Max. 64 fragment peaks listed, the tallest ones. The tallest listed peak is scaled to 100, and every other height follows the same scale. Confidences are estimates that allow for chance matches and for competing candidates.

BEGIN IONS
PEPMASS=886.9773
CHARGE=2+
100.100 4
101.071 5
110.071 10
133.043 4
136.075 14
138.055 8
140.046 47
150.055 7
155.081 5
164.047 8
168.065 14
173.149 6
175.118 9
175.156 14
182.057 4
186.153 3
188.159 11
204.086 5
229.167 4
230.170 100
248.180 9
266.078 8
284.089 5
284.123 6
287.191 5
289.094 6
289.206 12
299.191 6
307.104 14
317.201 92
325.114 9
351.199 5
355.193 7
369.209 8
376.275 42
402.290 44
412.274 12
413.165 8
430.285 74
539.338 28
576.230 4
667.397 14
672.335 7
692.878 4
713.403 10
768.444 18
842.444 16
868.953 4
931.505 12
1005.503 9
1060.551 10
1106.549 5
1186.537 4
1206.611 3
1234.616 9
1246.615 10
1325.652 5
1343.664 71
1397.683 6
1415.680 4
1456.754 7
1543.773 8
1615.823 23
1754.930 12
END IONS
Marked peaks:
| m/z | ion |
|---|---|
| 230.170 | cleaved tag |
| 317.201 | b1 |
| 430.285 | b2 |
| 1343.664 | y9 |
| 402.290 | a2 |
| 376.275 | y1 |
| 539.338 | y2 |
| 768.444 | y4 |
| 842.444 | b6 |
| 667.397 | y3 |
| 136.075 | Imm-Y |
| 289.206 | a1 |
| 931.505 | y5 |
| 412.274 | b2-H2O |
| 1060.551 | y6 |
| 713.403 | b5 |
| 1246.615 | y8 |
| 1234.616 | b9 |
| 1005.503 | b7 |
| 413.165 | internal PGEE |
| 672.335 | y9^2 |
| 1456.754 | y10 |
| 1397.683 | b10 |
| 284.123 | internal PGE |
| 1325.652 | y9-H2O |
| 101.071 | Imm-Q |
| 155.081 | internal PG |
| 1106.549 | b8 |
| 576.230 | internal PGEEY |
| 1206.611 | a9 |
Match: (tmt)-SLPGEEYTQYK(tmt)
Match confidence: 99%
Close rivals: -
Modifications: a TMT 6/10/11-plex tag on the N-terminus and a TMT 6/10/11-plex tag on K11 | Calculated mass: 1771.9398 Da | Precursor error: +0.1 ppm | Intensity explained: 69% | Backbone bonds with an ion: 9 of 10 | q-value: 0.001 | Protein's organism: Nematostella vectensis | Cleavage: one end was not made by the enzyme | Order not shown by the fragments: G4-E5

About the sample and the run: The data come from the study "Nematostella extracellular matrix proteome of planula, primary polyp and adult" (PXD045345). This sample is of Nematostella vectensis origin. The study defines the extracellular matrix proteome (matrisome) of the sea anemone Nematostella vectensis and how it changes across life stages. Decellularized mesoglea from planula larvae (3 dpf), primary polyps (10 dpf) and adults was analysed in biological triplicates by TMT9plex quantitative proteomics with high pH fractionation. Recorded for this sample: material: decellularized mesoglea (extracellular matrix). Protease used: trypsin. Instrument used: Q Exactive.